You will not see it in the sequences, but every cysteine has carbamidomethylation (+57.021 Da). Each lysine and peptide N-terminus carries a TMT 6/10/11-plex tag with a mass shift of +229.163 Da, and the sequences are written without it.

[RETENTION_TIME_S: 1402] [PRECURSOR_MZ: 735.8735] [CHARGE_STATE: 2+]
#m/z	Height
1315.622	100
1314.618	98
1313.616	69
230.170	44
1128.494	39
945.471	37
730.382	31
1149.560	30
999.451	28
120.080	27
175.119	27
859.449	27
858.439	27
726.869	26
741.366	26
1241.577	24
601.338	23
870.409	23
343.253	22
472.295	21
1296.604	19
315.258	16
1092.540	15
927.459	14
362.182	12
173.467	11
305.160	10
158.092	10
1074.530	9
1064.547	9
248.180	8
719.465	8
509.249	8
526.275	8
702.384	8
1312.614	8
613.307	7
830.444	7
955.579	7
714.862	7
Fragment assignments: 175.119 y1 +R | 526.275 y4 +FGF | 613.307 y5 +S | 741.366 y6 +Q | 870.409 y7 +E | 999.451 y8 +E | 1128.494 y9 +E | 343.253 b1 +L | 472.295 b2 +E | 601.338 b3 +E | 730.382 b4 +E | 858.439 b5 +Q | 945.471 b6 +S | 1092.540 b7 +F | 1149.560 b8 +G | 158.092 y1-NH3 | 305.160 y2-NH3 | 362.182 y3-NH3 | 509.249 y4-NH3 | 927.459 b6-H2O | 1074.530 b7-H2O | 315.258 a1 | 702.384 a4 | 830.444 a5 | 1064.547 a7 | 726.869 prec-H2O++ | 120.080 immonium F | 230.170 tag ion | 859.449 b5 M+1
Peptide: LEEEQSFGFR
Match probability: 99%
Modifications: only the fixed ones
Molecular formula: C63[13C]4H100N15[15N]O21
Error: -2.0 ppm
Matched intensity: 62%
Protein's organism: Chaetomium thermophilum
Precursor neutral mass: 1469.732 Da
Stretches of unproven order: none

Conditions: Sample origin: Thermochaetoides thermophila. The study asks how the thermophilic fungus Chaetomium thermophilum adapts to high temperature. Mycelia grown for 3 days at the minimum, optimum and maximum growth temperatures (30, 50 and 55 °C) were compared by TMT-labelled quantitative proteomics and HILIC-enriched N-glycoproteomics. Experimental condition: strain: CGMCC 3.17990; material: mycelium; medium: CCM medium; time: 3 days growth; temperature: 30, 50 and 55 °C mixed in one TMT set; fraction: 7. The digest was prepared with trypsin. Spectra were acquired by HCD fragmentation; the instrument was Q Exactive Plus.